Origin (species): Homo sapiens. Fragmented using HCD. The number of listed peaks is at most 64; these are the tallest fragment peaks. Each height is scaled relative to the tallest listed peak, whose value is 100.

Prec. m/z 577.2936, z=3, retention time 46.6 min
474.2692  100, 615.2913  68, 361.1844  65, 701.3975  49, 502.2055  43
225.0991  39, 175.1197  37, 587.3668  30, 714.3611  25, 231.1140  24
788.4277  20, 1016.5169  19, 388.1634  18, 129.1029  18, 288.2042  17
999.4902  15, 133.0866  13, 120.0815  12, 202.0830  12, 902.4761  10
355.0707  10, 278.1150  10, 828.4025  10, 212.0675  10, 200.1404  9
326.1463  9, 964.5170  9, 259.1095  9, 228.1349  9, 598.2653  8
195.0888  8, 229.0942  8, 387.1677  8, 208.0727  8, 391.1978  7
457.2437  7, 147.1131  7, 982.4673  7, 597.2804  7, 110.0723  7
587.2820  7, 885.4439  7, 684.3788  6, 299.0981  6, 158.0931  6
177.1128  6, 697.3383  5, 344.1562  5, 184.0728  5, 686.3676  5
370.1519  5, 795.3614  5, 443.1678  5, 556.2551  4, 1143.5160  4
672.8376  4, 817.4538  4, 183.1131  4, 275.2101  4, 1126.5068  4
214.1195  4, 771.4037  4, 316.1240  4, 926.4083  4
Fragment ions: 175.1197 is y1, 361.1844 is y3, 474.2692 is y4, 701.3975 is y6, 788.4277 is y7, 902.4761 is y8, 1016.5169 is y9, 225.0991 is b2, 388.1634 is b3, 502.2055 is b4, 615.2913 is b5, 714.3611 is b6, 828.4025 is b7, 1143.5160 is b10, 158.0931 is y1-NH3, 344.1562 is y3-NH3, 457.2437 is y4-NH3, 771.4037 is y7-NH3, 885.4439 is y8-NH3, 999.4902 is y9-NH3, 370.1519 is b3-H2O, 597.2804 is b5-H2O, 598.2653 is b5-NH3, 697.3383 is b6-NH3, 686.3676 is a6, 184.0728 is internal NS-H2O, 200.1404 is internal NI-CO, 202.0830 is internal NS, 214.1195 is internal VN, 228.1349 is internal NI, 229.0942 is internal NN, 278.1150 is internal YN, 316.1240 is internal NNS, 391.1978 is internal YNI, 110.0723 is imm H
Interpretation: SHYNIVNNSNILGER
Match probability: 0.99
Modified residues: none
Share of listed intensity explained: 71%
Cleavages seen: 12 of 14
Source protein: Medium-chain acyl-CoA ligase ACSF2, mitochondrial (ACSF2, Q96CM8)
Position in protein: 276-290
Protein's organism: Homo sapiens
Observed mass: 1728.859 Da
Residues whose order the peaks leave open: S1-H2, G13-E14